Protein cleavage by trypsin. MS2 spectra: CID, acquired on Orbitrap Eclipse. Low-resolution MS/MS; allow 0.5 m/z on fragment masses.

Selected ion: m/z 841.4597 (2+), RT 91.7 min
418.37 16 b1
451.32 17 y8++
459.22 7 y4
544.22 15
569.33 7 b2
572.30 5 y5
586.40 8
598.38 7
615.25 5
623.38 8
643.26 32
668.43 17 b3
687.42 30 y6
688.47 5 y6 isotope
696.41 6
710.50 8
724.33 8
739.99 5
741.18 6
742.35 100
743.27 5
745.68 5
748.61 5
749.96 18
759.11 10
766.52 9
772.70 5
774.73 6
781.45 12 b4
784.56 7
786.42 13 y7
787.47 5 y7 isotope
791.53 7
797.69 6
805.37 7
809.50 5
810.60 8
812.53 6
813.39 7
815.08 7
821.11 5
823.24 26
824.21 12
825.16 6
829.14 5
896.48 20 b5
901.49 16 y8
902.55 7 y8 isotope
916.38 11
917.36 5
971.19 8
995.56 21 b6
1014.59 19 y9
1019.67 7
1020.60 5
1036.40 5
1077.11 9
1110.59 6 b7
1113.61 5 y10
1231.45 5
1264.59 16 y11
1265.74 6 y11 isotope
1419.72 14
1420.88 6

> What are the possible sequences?
(+304.21)-IC(+47.98)VLDVDLQGVR 90%

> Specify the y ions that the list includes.
y4, y5, y6, y7, y8, y9, y10 and y11.